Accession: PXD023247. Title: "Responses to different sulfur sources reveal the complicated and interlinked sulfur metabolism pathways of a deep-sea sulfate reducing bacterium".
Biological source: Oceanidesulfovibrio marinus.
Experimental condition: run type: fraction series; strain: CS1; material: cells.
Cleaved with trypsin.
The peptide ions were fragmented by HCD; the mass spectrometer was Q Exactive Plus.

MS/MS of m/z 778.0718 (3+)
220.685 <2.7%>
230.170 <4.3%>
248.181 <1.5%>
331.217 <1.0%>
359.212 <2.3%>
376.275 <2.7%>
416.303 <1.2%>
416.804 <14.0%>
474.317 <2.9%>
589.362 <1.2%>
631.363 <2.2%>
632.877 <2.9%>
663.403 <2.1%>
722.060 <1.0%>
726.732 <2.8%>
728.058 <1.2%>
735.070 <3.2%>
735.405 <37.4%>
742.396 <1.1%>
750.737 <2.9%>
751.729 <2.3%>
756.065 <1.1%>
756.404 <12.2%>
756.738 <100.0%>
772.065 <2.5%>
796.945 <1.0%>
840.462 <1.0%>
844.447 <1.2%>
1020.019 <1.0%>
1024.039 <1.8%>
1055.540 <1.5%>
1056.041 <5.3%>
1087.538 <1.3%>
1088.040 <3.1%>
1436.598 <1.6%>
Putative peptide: (tmt)-EM(ox)M(ox)SQAESTEDVK(tmt)K(tmt)
Probability: 0.90
Other contenders: none in contention
Modifications: a TMT 6/10/11-plex tag on the N-terminus, oxidation on M2, oxidation on M3, a TMT 6/10/11-plex tag on K13 and a TMT 6/10/11-plex tag on K14
Calculated monoisotopic mass: 2331.1906 Da
Share of listed intensity explained: 60%
Cleavages seen: 8 of 13
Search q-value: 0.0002
Protein match: Uncharacterized protein (DQK91_17060, A0A6P1ZDQ9)
Position in protein: 20-33
Observed mass: 2331.194 Da
Peak labels:
756.738,precursor-CH4SO 3+
416.804,y3 2+
230.170,cleaved tag
474.317,y4 2+
632.877,y7 2+
376.275,y1
772.065,precursor-H2O 3+
359.212,b1
1436.598,b11-CH4SO
589.362,y6 2+
331.217,a1
840.462,y11 2+
796.945,y10 2+